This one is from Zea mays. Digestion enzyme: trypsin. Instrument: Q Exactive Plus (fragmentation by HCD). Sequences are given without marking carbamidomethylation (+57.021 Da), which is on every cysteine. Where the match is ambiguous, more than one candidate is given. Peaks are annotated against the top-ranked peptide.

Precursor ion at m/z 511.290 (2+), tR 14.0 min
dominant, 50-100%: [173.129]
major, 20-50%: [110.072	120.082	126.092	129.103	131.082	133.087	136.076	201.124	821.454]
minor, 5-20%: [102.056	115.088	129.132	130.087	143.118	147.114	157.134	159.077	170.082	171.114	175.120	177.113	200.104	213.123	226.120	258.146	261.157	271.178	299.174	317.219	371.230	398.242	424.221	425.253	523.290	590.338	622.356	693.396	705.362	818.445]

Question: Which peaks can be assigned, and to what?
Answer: a2 173.13; y1-H2O 129.10; Y immonium 136.08; y8 821.45; b2 201.12; y3 424.22; y1 147.11; b3 258.15; y2 261.16; internal-GAAV 299.17; y1-NH3 130.09; y4 523.29; y6 693.40; internal-LG-CO 143.12; y5 622.36; internal-GAA 200.10; internal-LG 171.11

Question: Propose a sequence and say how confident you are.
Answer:
1. SLGAAVVYNK - very strong, 99%